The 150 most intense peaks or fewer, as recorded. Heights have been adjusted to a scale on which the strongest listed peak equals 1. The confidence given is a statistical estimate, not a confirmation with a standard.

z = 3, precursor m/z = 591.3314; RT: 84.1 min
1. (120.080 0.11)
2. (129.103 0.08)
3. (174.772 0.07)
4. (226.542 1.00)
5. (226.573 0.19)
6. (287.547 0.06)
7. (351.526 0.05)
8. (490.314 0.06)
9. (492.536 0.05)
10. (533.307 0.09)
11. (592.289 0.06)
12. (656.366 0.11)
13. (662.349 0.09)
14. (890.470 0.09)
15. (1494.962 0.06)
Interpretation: DKEALVLLDLESGTLR (very likely, 90%)
Mods: none
Chemical formula: C77H134N20O27
Theoretical neutral mass: 1770.9727 Da
Error: -0.2 ppm
Intensity explained: 17%
Cleavages seen: 4 of 15
Source protein: Amidohydrolase-related domain-containing protein (FOMPIDRAFT_124868, S8FYT3)
Protein positions: 343-358
Neutral mass: 1770.972 Da
Order not shown by the fragments: D1-V6, D9-L10, S12-R16
Fragment ions: y5 at 533.31, b6 at 656.37, y6 at 662.35, y8 at 890.47

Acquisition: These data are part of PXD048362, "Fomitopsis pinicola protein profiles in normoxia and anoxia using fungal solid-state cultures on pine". Taxonomy: Fomitopsis pinicola. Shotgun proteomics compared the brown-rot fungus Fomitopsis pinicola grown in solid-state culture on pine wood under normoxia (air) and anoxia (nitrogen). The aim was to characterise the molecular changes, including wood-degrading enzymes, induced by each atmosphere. The digesting enzyme was trypsin. MS instrument: Orbitrap Exploris 480.